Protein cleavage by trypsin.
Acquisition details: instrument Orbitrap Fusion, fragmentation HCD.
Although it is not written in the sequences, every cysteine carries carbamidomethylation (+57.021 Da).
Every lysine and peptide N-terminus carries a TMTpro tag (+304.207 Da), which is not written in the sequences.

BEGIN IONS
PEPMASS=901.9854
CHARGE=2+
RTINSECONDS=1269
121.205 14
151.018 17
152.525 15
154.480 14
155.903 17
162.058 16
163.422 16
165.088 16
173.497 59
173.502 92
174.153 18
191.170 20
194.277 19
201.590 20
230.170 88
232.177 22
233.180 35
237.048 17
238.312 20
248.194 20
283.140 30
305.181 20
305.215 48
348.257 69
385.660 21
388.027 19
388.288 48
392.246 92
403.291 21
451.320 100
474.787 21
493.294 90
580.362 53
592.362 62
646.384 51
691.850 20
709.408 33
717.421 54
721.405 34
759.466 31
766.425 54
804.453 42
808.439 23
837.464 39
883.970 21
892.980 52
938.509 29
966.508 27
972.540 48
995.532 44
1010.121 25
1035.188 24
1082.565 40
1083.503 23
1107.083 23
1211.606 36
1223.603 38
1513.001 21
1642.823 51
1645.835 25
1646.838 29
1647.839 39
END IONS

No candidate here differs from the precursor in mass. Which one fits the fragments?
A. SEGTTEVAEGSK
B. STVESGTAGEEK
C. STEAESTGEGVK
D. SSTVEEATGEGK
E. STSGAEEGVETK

B, namely STVESGTAGEEK. Matched fragment ions of the b and y series: 2 for A, 16 for B, 3 for C, 4 for D and 3 for E.

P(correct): 0.99
Assignments:
- intact tag, 305.22
- b(1), 392.25
- y(1), 451.32
- b(2), 493.29
- y(2), 580.36
- b(3), 592.36
- y(3), 709.41
- b(4), 721.41
- y(4), 766.43
- b(5), 808.44
- y(5), 837.46
- precursor-H2O++, 892.98
- y(6), 938.51
- b(7), 966.51
- y(7), 995.53
- y(8), 1082.57
- y(9), 1211.61
- b(10), 1223.60